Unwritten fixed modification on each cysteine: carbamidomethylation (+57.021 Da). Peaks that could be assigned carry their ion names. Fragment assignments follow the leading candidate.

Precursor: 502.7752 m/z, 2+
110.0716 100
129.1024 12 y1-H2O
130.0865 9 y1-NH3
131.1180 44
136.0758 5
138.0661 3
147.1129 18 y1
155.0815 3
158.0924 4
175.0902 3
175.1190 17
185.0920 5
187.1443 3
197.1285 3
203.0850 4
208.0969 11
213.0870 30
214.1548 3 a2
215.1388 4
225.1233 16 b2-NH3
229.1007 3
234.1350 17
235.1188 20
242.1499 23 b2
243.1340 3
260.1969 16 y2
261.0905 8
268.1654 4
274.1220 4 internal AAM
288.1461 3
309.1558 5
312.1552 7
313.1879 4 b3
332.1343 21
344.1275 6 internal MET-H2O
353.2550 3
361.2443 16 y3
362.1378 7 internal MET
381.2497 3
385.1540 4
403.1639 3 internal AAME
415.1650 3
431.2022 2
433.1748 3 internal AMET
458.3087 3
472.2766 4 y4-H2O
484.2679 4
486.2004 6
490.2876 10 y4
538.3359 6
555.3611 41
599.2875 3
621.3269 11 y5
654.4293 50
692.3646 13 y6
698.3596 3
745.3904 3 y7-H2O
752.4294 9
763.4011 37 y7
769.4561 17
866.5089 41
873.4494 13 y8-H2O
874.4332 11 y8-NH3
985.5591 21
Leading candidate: LQAAMETLK - 99%
PTMs: none
Formula: C43H77N11O14S
Calculated mass: 1003.5372 Da
Error: -1.4 ppm
Backbone bonds with an ion: 7 of 8
Neutral mass: 1003.536 Da

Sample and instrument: The study's record names Spodoptera frugiperda and Trichoplusia ni. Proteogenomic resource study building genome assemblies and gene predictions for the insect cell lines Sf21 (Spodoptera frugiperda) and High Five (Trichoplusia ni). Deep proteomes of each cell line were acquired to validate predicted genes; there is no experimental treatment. Sample conditions: strain: Sf21; material: cells; extract: tryptic peptides, high pH reversed-phase prefractionated; method: MaxQuant Andromeda peak list, HCD FTMS. Proteolysis was carried out with trypsin. The peak lists were processed by MaxQuant, which moves fragments of known charge to their 1+ m/z.